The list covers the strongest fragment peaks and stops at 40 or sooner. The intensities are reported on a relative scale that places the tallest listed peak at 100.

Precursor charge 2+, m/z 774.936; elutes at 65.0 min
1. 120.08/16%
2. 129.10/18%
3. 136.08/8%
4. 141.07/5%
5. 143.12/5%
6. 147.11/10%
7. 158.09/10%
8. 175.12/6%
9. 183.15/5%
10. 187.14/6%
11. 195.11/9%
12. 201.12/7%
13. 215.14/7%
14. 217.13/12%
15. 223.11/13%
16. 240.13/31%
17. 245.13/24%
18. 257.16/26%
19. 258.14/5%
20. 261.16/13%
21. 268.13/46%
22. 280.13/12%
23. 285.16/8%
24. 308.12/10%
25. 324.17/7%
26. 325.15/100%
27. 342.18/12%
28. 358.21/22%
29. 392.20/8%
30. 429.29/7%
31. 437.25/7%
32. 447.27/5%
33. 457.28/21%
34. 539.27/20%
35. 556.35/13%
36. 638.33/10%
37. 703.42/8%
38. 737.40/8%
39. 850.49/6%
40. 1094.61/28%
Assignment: (cam)-QVGIPFIVVFMNK - 0.45 or none of these - 0.55
Precursor neutral mass: 1547.857 Da
Fragment annotation: 120.08 is Imm-F; 129.10 is y1-H2O; 147.11 is y1; 158.09 is a1; 217.13 is int(PF-CO); 245.13 is int(PF); 257.16 is a2; 261.16 is y2; 268.13 is b2-NH3; 285.16 is b2; 324.17 is b3-H2O; 325.15 is b3-NH3; 342.18 is b3; 358.21 is int(IPF); 392.20 is y3; 437.25 is b4-H2O; 457.28 is int(PFIV); 539.27 is y4; 556.35 is int(PFIVV); 638.33 is y5; 703.42 is int(PFIVVF); 737.40 is y6; 850.49 is y7; 1094.61 is y9

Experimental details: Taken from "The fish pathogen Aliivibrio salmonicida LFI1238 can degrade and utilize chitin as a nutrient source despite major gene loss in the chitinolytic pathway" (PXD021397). The biological source of the sample is Aliivibrio salmonicida LFI1238. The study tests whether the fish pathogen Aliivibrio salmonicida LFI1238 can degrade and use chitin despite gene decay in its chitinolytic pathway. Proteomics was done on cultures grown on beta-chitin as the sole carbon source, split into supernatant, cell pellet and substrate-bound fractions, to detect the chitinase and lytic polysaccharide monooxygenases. Conditions of this sample: strain: LFI1238; medium: minimal medium with 1% beta-chitin as sole carbon source; time: mid-exponential phase. Enzymatic digestion was performed using trypsin. The instrument was Q Exactive, and the fragmentation method was HCD.